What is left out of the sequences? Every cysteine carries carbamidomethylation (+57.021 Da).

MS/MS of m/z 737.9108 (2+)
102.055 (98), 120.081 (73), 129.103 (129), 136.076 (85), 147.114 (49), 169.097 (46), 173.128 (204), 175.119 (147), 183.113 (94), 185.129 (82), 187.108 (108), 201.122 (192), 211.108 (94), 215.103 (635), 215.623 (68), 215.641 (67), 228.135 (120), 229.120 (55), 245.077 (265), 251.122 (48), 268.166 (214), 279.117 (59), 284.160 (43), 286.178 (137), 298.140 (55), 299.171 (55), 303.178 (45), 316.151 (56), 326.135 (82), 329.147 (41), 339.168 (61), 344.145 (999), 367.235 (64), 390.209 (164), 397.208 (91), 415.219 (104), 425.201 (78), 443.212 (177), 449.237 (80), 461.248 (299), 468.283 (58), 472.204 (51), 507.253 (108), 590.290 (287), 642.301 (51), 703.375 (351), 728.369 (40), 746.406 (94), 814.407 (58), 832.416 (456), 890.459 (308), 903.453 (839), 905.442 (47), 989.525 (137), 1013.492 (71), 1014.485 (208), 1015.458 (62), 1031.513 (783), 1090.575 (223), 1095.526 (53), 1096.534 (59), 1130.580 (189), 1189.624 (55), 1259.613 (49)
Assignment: LATVTVGSPTVTSNK
Confidence in the match: fairly confident, 90%
Elemental formula: C63H111N17O23
Monoisotopic mass: 1473.8039 Da
Precursor mass error: +2.2 ppm
Share of listed intensity explained: 15%
Bond coverage: 8 of 14
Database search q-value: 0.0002
Measured neutral mass: 1473.807 Da
Order not fixed by the main ion series: L1-A2, G7-S8, P9-V11, T12-N14
Ion assignments: y(1)-H2O at 129.103, y(1) at 147.114, b(2) at 185.129, b(3)-H2O at 268.166, b(3) at 286.178, b(4)-H2O at 367.235, y(4) at 449.237, b(5)-H2O at 468.283, y(7) at 746.406, y(9) at 890.459, y(10) at 989.525, y(11) at 1090.575
Likely also present: VDEVQAELEASQR/2 at m/z 737.36, with y(1) at 175.119, b(2) at 215.103, y(2) at 303.178, b(3) at 344.145, y(3) at 390.209, b(4) at 443.212, y(4) at 461.248, y(5) at 590.290, y(6) at 703.375, y(7) at 832.416, y(8) at 903.453, y(9) at 1031.513, y(10) at 1130.580

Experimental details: Digested with trypsin. Spectra were recorded on Q Exactive HF-X using HCD fragmentation.